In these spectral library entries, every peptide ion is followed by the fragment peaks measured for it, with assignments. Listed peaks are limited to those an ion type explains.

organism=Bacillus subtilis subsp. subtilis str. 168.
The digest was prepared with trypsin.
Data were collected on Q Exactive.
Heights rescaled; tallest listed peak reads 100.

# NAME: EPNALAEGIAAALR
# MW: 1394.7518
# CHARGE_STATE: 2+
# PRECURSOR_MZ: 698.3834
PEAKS
102.06|8 "a1+",
143.08|19 "int(AA)",
157.13|3 "int(AL-CO)",
158.09|6 "y1-NH3+",
175.12|20 "y1+",
185.13|3 "int(AL)",
186.09|5 "int(NA)",
199.11|8 "a2+",
209.09|6 "b2-H2O+",
212.10|7 "int(PN)",
283.14|9 "int(PNA)",
288.20|9 "y2+",
299.17|3 "int(NAL)",
323.14|100 "b3-H2O+",
359.24|3 "y3+",
394.17|62 "b4-H2O+",
412.18|6 "b4+",
501.31|13 "y5+",
507.26|10 "b5-H2O+",
578.30|3 "b6-H2O+",
671.42|28 "y7+",
800.46|36 "y8+",
871.50|81 "y9+",
984.58|23 "y10+",
1055.61|9 "y11+",
1169.65|6 "y12+"
END
Assignment confidence: 0.99

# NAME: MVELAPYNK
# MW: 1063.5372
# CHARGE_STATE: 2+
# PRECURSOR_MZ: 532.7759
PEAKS
104.05|25 "imm. M",
129.10|20 "y1-H2O+",
130.09|7 "y1-NH3+",
147.11|13 "y1+",
203.12|100 "a2+",
231.12|20 "b2+",
261.16|13 "y2+",
521.27|38 "y4+",
592.32|9 "y5+",
705.39|11 "y6+"
END
Assignment confidence: 0.99

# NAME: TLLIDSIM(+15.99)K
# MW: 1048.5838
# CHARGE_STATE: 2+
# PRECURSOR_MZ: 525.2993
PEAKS
129.10|9 "y1-H2O+",
187.14|100 "a2+",
199.18|14 "int(LL-CO)",
215.14|36 "b2+",
227.18|4 "int(LL)",
230.15|6 "y2-CH4SO+",
276.14|2 "y2-H2O+",
294.15|12 "y2+",
328.22|3 "b3+",
494.26|7 "y4+",
545.29|3 "y5-CH4SO+",
609.29|7 "y5+",
658.38|5 "y6-CH4SO+",
722.38|6 "y6+",
771.46|8 "y7-CH4SO+",
835.46|9 "y7+"
END
Assignment confidence: 0.99